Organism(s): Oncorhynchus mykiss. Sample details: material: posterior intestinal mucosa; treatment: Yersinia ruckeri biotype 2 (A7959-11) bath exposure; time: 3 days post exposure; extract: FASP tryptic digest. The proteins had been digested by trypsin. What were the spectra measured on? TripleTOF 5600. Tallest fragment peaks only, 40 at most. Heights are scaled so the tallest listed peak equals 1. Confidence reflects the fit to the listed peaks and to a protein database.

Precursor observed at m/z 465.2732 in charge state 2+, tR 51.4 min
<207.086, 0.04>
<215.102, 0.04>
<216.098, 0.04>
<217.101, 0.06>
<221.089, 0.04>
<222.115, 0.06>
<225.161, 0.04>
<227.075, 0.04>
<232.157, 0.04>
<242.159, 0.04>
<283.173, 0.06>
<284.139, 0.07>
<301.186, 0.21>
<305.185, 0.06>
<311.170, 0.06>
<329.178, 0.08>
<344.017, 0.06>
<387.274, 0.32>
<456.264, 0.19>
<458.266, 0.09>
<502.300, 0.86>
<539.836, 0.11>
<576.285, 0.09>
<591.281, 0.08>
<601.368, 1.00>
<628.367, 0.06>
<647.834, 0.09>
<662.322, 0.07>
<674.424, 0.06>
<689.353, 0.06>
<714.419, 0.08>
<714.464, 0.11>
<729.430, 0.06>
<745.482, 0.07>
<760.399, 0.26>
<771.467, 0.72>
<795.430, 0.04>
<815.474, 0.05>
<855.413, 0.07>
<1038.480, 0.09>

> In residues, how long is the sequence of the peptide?
Length: 9 residues.

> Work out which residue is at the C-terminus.
Arginine (R)

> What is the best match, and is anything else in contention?
GTGLVDVLR
Chance of being right: 99%

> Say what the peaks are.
{"internal VD": 215.10, "b3": 216.10, "y5^2": 301.19, "b4-H2O": 311.17, "b4": 329.18, "y3": 387.27, "precursor-H2O^2": 456.26, "y4": 502.30, "y5": 601.37, "y6": 714.46, "y7": 771.47}

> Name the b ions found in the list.
b3 and b4.

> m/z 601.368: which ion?
The m/z 601.368 peak is y5, meaning the last 5 residues (VDVLR), charge 1+.

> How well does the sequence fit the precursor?
Error -2.5 ppm vs. calculated m/z 465.2744.

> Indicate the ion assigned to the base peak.
m/z 601.368, ion y5, the last 5 residues (VDVLR), charge 1+.